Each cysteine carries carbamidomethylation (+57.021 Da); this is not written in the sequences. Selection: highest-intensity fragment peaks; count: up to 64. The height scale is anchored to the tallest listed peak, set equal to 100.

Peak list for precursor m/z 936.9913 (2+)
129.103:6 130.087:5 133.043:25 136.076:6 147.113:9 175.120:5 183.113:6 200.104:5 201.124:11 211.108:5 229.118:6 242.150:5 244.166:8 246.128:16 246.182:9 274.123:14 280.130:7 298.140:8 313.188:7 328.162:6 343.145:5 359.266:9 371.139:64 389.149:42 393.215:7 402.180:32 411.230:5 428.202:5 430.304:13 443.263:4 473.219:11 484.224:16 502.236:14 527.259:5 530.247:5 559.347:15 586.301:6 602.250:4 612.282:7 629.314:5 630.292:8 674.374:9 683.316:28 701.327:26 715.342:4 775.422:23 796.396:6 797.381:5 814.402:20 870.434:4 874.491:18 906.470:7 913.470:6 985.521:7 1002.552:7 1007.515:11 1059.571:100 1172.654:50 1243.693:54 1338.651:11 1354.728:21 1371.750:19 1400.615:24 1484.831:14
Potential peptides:
1. EVCLQALGQVTDEALVK	99%
Chemical formula: C80H137N21O28S
Bond coverage: 15 of 16
Order taken from the database: E1-V2
Matched peaks:
129.103 6 y1-18
130.087 5 y1-17
133.043 25 immonium C(cam)
136.076 6 ?
147.113 9 y1
175.120 5 ?
183.113 6 ?
200.104 5 internal-QA
201.124 11 a2
211.108 5 b2-18
229.118 6 b2
242.150 5 internal-LQ
244.166 8 ?
246.128 16 internal-CL-28
246.182 9 y2
274.123 14 internal-CL
280.130 7 ?
298.140 8 ?
313.188 7 internal-LQA
328.162 6 ?
343.145 5 ?
359.266 9 y3
371.139 64 b3-18
389.149 42 b3
393.215 7 ?
402.180 32 internal-CLQ
411.230 5 ?
428.202 5 ?
430.304 13 y4
443.263 4 ?
473.219 11 internal-CLQA
484.224 16 b4-18
502.236 14 b4
527.259 5 ?
530.247 5 ?
559.347 15 y5
586.301 6 ?
602.250 4 ?
612.282 7 b5-18
629.314 5 ?
630.292 8 b5
674.374 9 y6
683.316 28 b6-18
701.327 26 b6
715.342 4 ?
775.422 23 y7
796.396 6 ?
797.381 5 b7-17
814.402 20 ?
870.434 4 ?
874.491 18 y8
906.470 7 ?
913.470 6 ?
985.521 7 y9-17
1002.552 7 y9
1007.515 11 ?
1059.571 100 y10
1172.654 50 y11
1243.693 54 y12
1338.651 11 ?
1354.728 21 y13-17
1371.750 19 y13
1400.615 24 ?
1484.831 14 y14

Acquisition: The sample was sourced from Sordaria macrospora. The sample: material: mycelium; medium: Sordaria Westergaard's medium with 50 nM biotin and 40 mg/L arginine; time: 4 days growth; treatment: biotin boost 10 µM, 30 min; extract: biotin affinity purification (Strep-Tactin). The peptides result from digestion with trypsin. These spectra were measured on Q Exactive HF. Charge deconvolution was applied to those fragments whose charge was readable.